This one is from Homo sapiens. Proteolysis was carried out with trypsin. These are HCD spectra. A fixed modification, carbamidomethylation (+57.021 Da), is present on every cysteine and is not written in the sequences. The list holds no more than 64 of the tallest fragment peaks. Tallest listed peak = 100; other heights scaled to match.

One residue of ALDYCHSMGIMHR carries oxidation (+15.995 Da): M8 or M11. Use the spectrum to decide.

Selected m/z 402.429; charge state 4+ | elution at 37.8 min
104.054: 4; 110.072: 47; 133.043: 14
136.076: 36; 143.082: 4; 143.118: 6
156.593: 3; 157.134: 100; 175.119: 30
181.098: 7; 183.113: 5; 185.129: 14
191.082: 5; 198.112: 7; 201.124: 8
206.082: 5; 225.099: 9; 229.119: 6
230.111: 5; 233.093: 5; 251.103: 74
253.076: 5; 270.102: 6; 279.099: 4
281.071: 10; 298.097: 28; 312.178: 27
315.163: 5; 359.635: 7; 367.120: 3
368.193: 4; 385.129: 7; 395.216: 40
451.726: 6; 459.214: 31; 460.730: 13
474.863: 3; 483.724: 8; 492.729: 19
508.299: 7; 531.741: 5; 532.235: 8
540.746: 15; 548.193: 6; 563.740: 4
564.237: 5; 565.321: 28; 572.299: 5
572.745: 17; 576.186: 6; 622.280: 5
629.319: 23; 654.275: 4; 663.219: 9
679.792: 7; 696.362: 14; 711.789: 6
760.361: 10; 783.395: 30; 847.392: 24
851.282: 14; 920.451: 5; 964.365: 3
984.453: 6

The modified residue is M11: ALDYCHSMGIM[Oxidation]HR. y3 at 459.214, y4 at 572.299 and y5 at 629.319 can be explained by M11 but not by M8.

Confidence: firm, 99%
Marked peaks: immonium M 104.054, immonium H 110.072, immonium C(cam) 133.043, immonium Y 136.076, y2++ 156.593, a2 157.134, y1 175.119, b2 185.129, y3-CH4SO++ 198.112, internal-LD-CO 201.124, internal-HS 225.099, internal-LD 229.119, y3++ 230.111, internal-DY-CO 251.103, internal-CH-CO 270.102, internal-DY 279.099, internal-CH 298.097, y2 312.178, y5++ 315.163, internal-CHS-H2O 367.120, internal-CHS 385.129, y3-CH4SO 395.216, y3 459.214, y8-CH4SO++ 460.730, y11+++ 474.863, y8-H2O++ 483.724, y8++ 492.729, y4-CH4SO 508.299, y9-CH4SO++ 540.746, internal-YCHS 548.193, y9-H2O++ 563.740, y9-NH3++ 564.237, y5-CH4SO 565.321, y4 572.299, y9++ 572.745, internal-DYCH 576.186, y10-CH4SO++ 622.280, y5 629.319, y10++ 654.275, y11-CH4SO++ 679.792, y6-CH4SO 696.362, y11++ 711.789, y6 760.361, y7-CH4SO 783.395, y7 847.392, y8-CH4SO 920.451, y8 984.453